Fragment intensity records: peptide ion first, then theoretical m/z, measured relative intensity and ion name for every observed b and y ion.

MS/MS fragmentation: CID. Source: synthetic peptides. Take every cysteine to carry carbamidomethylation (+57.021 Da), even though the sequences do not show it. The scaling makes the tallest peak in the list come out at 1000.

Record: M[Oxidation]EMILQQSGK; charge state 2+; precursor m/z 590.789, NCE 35
[204.13,78] (y2)
[274.15,2] (y5^2+)
[277.09,224] (b2)
[291.17,152] (y3)
[330.69,14] (y6^2+)
[387.23,6] (y7^2+)
[408.13,529] (b3)
[419.22,284] (y4)
[452.75,21] (y8^2+)
[517.27,23] (y9^2+)
[521.21,454] (b4)
[547.28,555] (y5)
[634.29,264] (b5)
[660.37,1000] (y6)
[762.35,191] (b6)
[773.45,681] (y7)
[890.41,129] (b7)
[904.49,555] (y8)
[977.44,95] (b8)
[1033.53,39] (y9)
[1034.46,61] (b9)

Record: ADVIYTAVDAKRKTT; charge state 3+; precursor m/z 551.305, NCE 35
[175.11,1] (y3^2+)
[187.07,26] (b2)
[221.11,1] (y2)
[253.16,1] (y4^2+)
[286.14,121] (b3)
[317.21,1] (y5^2+)
[349.21,1] (y3)
[399.22,63] (b4)
[410.24,10] (y7^2+)
[459.77,19] (y8^2+)
[495.29,45] (y9^2+)
[505.31,4] (y4)
[545.81,14] (y10^2+)
[562.29,12] (b5)
[574.30,1] (b11^2+)
[627.35,755] (y11^2+)
[633.40,2] (y5)
[652.35,1] (b12^2+)
[663.33,7] (b6)
[683.89,1000] (y12^2+)
[704.44,7] (y6)
[716.40,4] (b13^2+)
[733.42,601] (y13^2+)
[734.37,92] (b7)
[766.93,2] (b14^2+)
[790.94,79] (y14^2+)
[819.47,4] (y7)
[833.44,2] (b8)
[918.54,1] (y8)
[948.47,2] (b9)
[989.57,1] (y9)
[1019.50,1] (b10)
[1147.60,1] (b11)

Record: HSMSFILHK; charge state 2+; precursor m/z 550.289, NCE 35
[222.09,1] (b4^2+)
[225.10,389] (b2)
[284.17,161] (y2)
[329.21,12] (y5^2+)
[352.17,9] (b6^2+)
[356.14,89] (b3)
[372.72,29] (y6^2+)
[397.26,135] (y3)
[408.71,35] (b7^2+)
[438.24,22] (y7^2+)
[443.17,47] (b4)
[477.24,1000] (b8^2+)
[481.76,146] (y8^2+)
[510.34,94] (y4)
[590.24,65] (b5)
[657.41,176] (y5)
[703.32,336] (b6)
[744.44,333] (y6)
[816.41,833] (b7)
[875.48,844] (y7)
[953.47,322] (b8)
[962.51,777] (y8)

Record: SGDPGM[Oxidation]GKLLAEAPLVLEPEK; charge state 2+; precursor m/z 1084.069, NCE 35
[357.14,1] (b4)
[373.21,47] (y3)
[414.16,1] (b5)
[486.74,1] (b10^2+)
[502.25,14] (y4)
[522.26,1] (b11^2+)
[561.20,7] (b6)
[562.81,1] (y10^2+)
[586.78,1] (b12^2+)
[598.33,2] (y11^2+)
[615.33,26] (y5)
[618.22,5] (b7)
[622.30,1] (b13^2+)
[670.83,2] (b14^2+)
[711.42,1] (y13^2+)
[714.40,16] (y6)
[727.37,3] (b15^2+)
[746.31,8] (b8)
[775.46,1] (y14^2+)
[776.91,4] (b16^2+)
[803.97,2] (y15^2+)
[827.49,2] (y7)
[833.45,2] (b17^2+)
[859.40,14] (b9)
[897.97,3] (b18^2+)
[906.00,10] (y17^2+)
[924.54,70] (y8)
[954.53,1000] (y18^2+)
[972.48,26] (b10)
[995.58,71] (y9)
[1011.02,11] (b20^2+)
[1012.04,19] (y19^2+)
[1040.55,5] (y20^2+)
[1043.52,22] (b11)
[1124.62,47] (y10)
[1172.56,20] (b12)
[1195.66,99] (y11)
[1243.60,26] (b13)
[1308.74,70] (y12)
[1340.65,2] (b14)
[1421.82,59] (y13)
[1453.74,5] (b15)
[1549.92,7] (y14)
[1552.80,19] (b16)
[1606.94,13] (y15)
[1665.89,14] (b17)
[1753.98,1] (y16)
[1794.93,43] (b18)
[1811.00,1] (y17)
[1891.98,1] (b19)

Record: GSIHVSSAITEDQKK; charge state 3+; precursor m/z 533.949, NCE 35
[202.14,12] (y3^2+)
[258.14,15] (b3)
[259.65,13] (y4^2+)
[275.21,26] (y2)
[291.16,5] (b6^2+)
[324.17,21] (y5^2+)
[334.67,4] (b7^2+)
[370.19,38] (b8^2+)
[374.70,448] (y6^2+)
[395.20,118] (b4)
[403.27,160] (y3)
[426.73,39] (b9^2+)
[431.24,167] (y7^2+)
[466.76,68] (y8^2+)
[477.26,143] (b10^2+)
[494.27,134] (b5)
[510.27,61] (y9^2+)
[518.29,236] (y4)
[541.78,4] (b11^2+)
[553.79,312] (y10^2+)
[581.30,27] (b6)
[603.32,667] (y11^2+)
[647.34,315] (y5)
[663.32,82] (b13^2+)
[668.34,40] (b7)
[671.85,1000] (y12^2+)
[727.37,52] (b14^2+)
[728.39,155] (y13^2+)
[739.37,512] (b8)
[748.38,873] (y6)
[852.46,287] (b9)
[861.47,70] (y7)
[932.50,16] (y8)
[953.51,25] (b10)
[1019.54,10] (y9)
[1082.55,11] (b11)
[1106.57,50] (y10)
[1197.57,33] (b12)
[1205.64,5] (y11)
[1325.63,19] (b13)